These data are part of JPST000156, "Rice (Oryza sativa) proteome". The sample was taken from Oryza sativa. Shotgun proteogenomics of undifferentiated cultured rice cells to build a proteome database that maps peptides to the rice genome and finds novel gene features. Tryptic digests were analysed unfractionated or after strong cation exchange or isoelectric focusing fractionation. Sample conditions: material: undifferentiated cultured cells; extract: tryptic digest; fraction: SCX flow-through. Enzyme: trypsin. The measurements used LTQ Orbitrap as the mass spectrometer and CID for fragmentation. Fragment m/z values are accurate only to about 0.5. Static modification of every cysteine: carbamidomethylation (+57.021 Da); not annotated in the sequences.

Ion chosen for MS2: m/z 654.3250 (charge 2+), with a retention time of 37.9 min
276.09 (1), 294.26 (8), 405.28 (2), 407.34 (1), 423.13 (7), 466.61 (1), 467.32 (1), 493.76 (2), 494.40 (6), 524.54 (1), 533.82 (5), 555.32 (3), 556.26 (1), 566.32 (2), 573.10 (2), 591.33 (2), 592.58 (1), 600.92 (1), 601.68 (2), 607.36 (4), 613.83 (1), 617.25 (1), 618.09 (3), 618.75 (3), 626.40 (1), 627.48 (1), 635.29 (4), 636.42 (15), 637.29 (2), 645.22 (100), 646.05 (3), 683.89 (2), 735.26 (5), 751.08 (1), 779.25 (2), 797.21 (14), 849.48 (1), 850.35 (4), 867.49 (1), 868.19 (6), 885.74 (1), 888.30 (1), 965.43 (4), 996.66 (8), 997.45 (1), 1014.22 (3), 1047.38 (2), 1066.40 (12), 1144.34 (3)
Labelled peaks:
  294.26 y2 +FK
  423.13 y3 +E
  494.40 y4 +A
  607.36 y5 +I
  735.26 y6 +Q
  850.35 y7 +D
  965.43 y8 +D
  1066.40 y9 +T
  533.82 y9++
  573.10 b5
  1014.22 b9
  555.32 b5-H2O
  797.21 b7-NH3
  868.19 b8-NH3
  996.66 b9-H2O
  1144.34 b10-NH3
  645.22 precursor-H2O++
ID: QLTDDQIAEFK
Chance of being right: 99%
Other possibilities: none
Formula: C57H90N14O21
Monoisotopic mass: 1306.6405 Da
Intensity explained: 75%
Bonds covered: 8 of 10
Neutral mass: 1306.635 Da
Cleavage: one end was not made by the enzyme
Order not fixed by the main ion series: Q1-L2, F10-K11